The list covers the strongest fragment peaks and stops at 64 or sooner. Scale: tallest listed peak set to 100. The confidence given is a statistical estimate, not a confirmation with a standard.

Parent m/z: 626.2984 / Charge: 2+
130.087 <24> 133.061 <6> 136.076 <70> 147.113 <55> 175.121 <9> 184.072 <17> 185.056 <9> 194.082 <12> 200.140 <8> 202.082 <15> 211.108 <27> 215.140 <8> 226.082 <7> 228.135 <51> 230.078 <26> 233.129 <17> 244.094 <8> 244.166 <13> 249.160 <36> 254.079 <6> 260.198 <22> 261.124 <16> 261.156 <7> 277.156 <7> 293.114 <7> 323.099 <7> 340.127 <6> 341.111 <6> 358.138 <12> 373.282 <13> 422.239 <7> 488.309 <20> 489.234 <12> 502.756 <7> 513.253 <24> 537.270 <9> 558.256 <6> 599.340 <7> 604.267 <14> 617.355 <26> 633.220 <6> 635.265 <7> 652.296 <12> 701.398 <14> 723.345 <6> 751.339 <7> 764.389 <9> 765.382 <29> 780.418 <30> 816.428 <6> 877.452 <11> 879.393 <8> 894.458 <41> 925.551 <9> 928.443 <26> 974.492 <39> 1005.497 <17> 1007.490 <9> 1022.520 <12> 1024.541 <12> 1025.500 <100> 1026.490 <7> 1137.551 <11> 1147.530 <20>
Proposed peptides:
1. NDQNYEDLLK: 0.99
Modifications: none; Formula: C53H82N14O21; Share of listed intensity explained: 38%; Precursor neutral mass: 1250.582 Da; Order taken from the database: none
Peaks accounted for:
147.113: y1
260.198: y2
373.282: y3
488.309: y4
617.355: y5
780.418: y6
894.458: y7
1022.520: y8
1137.551: y9
230.078: b2
358.138: b3
130.087: y1-NH3
599.340: y5-H2O
1005.497: y8-NH3
502.756: y8-H2O²⁺
340.127: b3-H2O
341.111: b3-NH3
202.082: a2
136.076: imm. Y
Likely interfering peptide: VQPYLDDFQK, charge 2, m/z 626.82; its peaks: b2 228.135, y3 422.239, y4 537.270, y5 652.296, y6 765.382, y7 928.443, y8 1025.500

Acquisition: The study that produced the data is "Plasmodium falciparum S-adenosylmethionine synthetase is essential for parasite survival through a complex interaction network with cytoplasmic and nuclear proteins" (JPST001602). Conditions of this sample: organism: Plasmodium falciparum; strain: NF54; extract: streptavidin pull-down of biotinylated proteins; method: nanoLC-MS/MS Orbitrap Exploris 480 DDA positive mode. The digestion used trypsin. The fragmentation method was HCD.